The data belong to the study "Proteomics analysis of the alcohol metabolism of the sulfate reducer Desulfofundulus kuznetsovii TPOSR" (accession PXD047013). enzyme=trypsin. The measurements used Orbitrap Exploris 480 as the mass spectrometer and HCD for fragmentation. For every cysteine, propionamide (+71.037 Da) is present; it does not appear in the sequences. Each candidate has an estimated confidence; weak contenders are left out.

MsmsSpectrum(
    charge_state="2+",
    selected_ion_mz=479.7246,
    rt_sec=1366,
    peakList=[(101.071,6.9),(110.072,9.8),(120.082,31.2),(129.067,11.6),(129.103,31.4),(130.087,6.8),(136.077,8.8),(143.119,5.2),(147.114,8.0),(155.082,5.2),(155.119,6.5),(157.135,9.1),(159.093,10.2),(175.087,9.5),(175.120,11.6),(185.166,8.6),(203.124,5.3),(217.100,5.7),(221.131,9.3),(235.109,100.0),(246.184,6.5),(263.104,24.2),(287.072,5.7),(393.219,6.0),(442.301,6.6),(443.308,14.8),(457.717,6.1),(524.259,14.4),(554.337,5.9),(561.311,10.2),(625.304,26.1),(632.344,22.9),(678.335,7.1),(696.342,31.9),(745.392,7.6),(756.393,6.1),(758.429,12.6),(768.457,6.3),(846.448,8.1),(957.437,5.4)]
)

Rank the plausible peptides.
1) DFATMM(ox)VK [probable, 95%]

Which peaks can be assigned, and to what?
147.114 -> y1, 246.184 -> y2, 393.219 -> y3, 524.259 -> y4, 625.304 -> y5, 696.342 -> y6, 263.104 -> b2, 129.103 -> y1-H2O, 130.087 -> y1-NH3, 561.311 -> y5-CH4SO, 632.344 -> y6-CH4SO, 678.335 -> y6-H2O, 235.109 -> a2, 120.082 -> imm F